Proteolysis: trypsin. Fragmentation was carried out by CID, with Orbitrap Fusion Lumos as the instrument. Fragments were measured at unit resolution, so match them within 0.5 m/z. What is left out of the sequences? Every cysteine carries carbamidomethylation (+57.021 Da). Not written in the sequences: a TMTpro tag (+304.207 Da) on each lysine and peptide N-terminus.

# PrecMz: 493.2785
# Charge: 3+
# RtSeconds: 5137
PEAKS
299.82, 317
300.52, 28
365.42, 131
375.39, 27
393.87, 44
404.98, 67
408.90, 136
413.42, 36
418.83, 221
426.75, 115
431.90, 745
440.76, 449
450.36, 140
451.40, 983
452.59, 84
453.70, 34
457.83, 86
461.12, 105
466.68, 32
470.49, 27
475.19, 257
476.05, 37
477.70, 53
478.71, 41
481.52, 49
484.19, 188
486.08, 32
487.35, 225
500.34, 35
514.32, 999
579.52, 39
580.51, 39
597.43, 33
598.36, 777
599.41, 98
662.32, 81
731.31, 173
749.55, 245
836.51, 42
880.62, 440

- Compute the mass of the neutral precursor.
  Mass (neutral) 1476.814 Da, computed as (m/z − 1.00728) × 3.

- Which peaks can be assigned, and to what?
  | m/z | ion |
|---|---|
| 451.40 | y1 |
| 598.36 | y2 |
| 299.82 | y2(2+) |
| 365.42 | y3(2+) |
| 408.90 | y4(2+) |
| 662.32 | b3 |
| 749.55 | b4 |
| 375.39 | b4(2+) |
| 880.62 | b5 |
| 440.76 | b5(2+) |
| 514.32 | b6(2+) |
| 580.51 | y2-H2O |
| 431.90 | b5-H2O(2+) |
| 487.35 | precursor-H2O(3+) |
| 452.59 | y1 M+1 |
| 599.41 | y2 M+1 |

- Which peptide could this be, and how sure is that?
  DLESMFK
Chance of being right: 0.95